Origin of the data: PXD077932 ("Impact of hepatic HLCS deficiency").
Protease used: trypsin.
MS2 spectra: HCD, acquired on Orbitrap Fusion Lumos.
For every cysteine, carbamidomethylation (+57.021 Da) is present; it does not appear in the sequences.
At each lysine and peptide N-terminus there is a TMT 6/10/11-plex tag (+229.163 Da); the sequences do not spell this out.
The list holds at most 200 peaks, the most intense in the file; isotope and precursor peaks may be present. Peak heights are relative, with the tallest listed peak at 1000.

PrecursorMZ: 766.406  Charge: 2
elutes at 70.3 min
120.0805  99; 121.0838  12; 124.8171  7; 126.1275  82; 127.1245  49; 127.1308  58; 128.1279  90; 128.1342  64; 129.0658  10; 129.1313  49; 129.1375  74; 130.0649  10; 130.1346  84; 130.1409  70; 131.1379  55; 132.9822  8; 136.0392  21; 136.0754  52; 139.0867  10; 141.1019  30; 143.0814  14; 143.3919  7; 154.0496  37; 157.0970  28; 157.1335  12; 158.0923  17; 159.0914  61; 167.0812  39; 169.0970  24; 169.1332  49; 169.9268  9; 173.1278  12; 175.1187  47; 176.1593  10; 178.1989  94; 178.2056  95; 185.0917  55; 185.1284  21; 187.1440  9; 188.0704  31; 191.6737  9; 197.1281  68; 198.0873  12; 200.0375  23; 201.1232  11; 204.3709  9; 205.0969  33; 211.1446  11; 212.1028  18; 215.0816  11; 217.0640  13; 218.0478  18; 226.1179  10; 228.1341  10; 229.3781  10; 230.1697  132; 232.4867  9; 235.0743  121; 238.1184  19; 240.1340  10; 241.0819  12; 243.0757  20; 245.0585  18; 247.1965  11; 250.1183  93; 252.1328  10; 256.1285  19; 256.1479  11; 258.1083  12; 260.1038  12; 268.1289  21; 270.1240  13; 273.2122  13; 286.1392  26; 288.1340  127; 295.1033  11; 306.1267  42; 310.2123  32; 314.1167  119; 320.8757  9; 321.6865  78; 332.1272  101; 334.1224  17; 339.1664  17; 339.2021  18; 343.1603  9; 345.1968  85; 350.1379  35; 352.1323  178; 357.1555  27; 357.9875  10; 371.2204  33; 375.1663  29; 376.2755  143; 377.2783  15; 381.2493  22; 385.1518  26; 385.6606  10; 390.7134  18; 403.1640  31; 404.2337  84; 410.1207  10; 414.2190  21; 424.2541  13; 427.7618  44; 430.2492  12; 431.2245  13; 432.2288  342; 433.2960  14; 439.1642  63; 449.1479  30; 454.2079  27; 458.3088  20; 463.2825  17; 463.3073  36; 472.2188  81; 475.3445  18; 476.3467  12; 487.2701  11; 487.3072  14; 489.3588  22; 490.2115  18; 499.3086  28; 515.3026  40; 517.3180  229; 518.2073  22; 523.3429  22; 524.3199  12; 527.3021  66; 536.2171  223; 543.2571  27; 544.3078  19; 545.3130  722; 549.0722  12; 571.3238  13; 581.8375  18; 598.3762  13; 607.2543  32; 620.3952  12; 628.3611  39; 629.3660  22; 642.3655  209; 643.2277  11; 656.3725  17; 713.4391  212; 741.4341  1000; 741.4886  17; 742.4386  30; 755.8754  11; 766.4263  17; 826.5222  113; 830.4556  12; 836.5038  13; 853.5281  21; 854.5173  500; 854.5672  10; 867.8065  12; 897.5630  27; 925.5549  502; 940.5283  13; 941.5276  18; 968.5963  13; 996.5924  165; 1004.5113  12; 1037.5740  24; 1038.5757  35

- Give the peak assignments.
  y1 +W (205.0969), y2 +M(+15.99) (352.1323), y3 +S (439.1642), y4 +P (536.2171), y5 +A (607.2543), b1 +D (345.1968), b2 +S (432.2288), b3 +L (545.3130), b4 +P (642.3655), b5 +V (741.4341), b6 +I (854.5173), b7 +A (925.5549), b8 +A (996.5924), y2-64 (288.1340), y2-18 (334.1224), y3-64 (375.1663), y4-64 (472.2188), y4-18 (518.2073), y5-64 (543.2571), b2-18 (414.2190), b3-18 (527.3021), b6-18 (836.5038), a2 (404.2337), a3 (517.3180), a5 (713.4391), a6 (826.5222), a7 (897.5630), a8 (968.5963), int AP-28 (141.1019), int AA (143.0814), int PS-28 (157.0970), int IA-28 (157.1335), int PS-18 (167.0812), int AP (169.0970), int PV-28 (169.1332), int SL-28 (173.1278), int PS (185.0917), int IA (185.1284), int PV (197.1281), int SL (201.1232), int LP (211.1446), int SM(+15.99)-18 (217.0640), int SM(+15.99) (235.0743), int APS-18 (238.1184), int AAP (240.1340), int APS (256.1285), int LPV (310.2123), int PSM(+15.99)-18 (314.1167), int PSM(+15.99) (332.1272), int PVIA (381.2493), int APSM(+15.99) (403.1640), immonium W (159.0914), cleaved tag (230.1697), tag reporter (126.1275), tag reporter (127.1245), tag reporter (127.1308), tag reporter (128.1279), tag reporter (128.1342), tag reporter (129.1313), tag reporter (129.1375), tag reporter (130.1346), tag reporter (130.1409), tag reporter (131.1379), b5 isotope (742.4386)

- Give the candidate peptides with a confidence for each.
  DSLPVIAAPSM(+15.99)W
Confidence in the match: 99%

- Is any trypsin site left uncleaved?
  No, none.

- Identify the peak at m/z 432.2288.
  The peak at m/z 432.2288 is assigned to b2, which represents the first 2 residues (DS), charge 1+.

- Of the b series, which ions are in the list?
  b1, b2, b3, b4, b5, b6, b7 and b8.

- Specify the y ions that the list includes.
  y1, y2, y3, y4 and y5.